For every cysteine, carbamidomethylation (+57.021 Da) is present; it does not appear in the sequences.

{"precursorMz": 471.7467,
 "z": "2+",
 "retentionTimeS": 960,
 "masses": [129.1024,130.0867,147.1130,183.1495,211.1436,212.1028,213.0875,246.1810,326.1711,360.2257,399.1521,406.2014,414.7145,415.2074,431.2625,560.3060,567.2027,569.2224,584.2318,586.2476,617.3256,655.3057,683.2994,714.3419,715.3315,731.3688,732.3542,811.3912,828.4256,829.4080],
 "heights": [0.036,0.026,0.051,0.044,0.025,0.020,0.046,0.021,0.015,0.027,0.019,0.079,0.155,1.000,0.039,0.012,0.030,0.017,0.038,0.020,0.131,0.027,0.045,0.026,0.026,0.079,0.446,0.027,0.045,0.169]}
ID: IPN[+0.9840]GEANVK
Confidence in the match: 99%
Molecular formula: C40H67N11O15 | Precursor error: -3.1 ppm | Backbone bonds with an ion: 8 of 8 | Observed mass: 941.479 Da
Fragment annotation: y1-H2O = 129.1024 | y1-NH3 = 130.0867 | y1 = 147.1130 | a2 = 183.1495 | b2 = 211.1436 | int(PN[+0.9840]) = 213.0875 | y2 = 246.1810 | b3 = 326.1711 | y3 = 360.2257 | int(PN[+0.9840]GE) = 399.1521 | y8-H2O(2+) = 406.2014 | y8(2+) = 415.2074 | y4 = 431.2625 | y5 = 560.3060 | int(PN[+0.9840]GEAN) = 584.2318 | y6 = 617.3256 | y7-H2O = 714.3419 | y7-NH3 = 715.3315 | y7 = 732.3542 | y8-H2O = 811.3912 | y8 = 829.4080

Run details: The sample comes from Homo sapiens. The peptides come from proteins digested with trypsin. MS/MS fragmentation: HCD.